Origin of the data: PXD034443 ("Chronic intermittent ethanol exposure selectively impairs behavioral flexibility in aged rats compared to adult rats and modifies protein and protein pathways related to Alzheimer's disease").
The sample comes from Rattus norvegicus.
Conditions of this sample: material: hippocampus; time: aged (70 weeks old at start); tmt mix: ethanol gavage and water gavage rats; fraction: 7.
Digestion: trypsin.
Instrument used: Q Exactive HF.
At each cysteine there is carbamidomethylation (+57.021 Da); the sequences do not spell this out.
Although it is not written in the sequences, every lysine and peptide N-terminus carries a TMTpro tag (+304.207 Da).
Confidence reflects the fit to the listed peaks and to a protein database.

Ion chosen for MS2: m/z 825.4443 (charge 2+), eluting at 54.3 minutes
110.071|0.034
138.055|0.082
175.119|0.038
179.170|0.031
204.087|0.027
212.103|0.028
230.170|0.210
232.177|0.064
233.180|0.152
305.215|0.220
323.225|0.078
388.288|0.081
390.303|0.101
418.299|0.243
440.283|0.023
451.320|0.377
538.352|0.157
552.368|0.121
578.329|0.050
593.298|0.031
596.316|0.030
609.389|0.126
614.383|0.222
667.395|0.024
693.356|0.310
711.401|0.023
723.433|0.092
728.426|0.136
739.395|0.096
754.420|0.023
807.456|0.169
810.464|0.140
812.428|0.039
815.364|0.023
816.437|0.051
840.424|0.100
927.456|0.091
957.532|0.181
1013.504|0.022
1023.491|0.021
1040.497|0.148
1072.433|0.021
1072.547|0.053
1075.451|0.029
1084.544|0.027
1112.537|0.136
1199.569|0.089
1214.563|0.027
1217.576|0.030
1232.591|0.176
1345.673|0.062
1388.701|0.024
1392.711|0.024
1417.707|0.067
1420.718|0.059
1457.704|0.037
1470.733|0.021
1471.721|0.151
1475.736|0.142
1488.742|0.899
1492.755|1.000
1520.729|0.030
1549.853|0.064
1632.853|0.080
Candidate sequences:
1) ICDFSNASK | 99%
Modified residues: only the fixed ones
Calculated mass: 1648.8740 Da
Mass error: +0.0 ppm
Bond coverage: 8 of 8
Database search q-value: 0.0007
From protein: Peroxisomal multifunctional enzyme type 2 (Hsd17b4, P97852)
Protein positions: 276-284
Order not shown by the fragments: none
Peak annotations:
451.32,y1+
693.36,b3+
418.30,b1+
305.22,intact tag
957.53,y6+
1232.59,y8+
538.35,y2+
810.46,y5+
1112.54,b7+
609.39,y3+
390.30,a1+
840.42,b4+
723.43,y4+
927.46,b5+
1199.57,b8+
816.44,parent-H2O++
578.33,b2+
812.43,a4+
1084.54,a7+
1023.49,b6-H2O+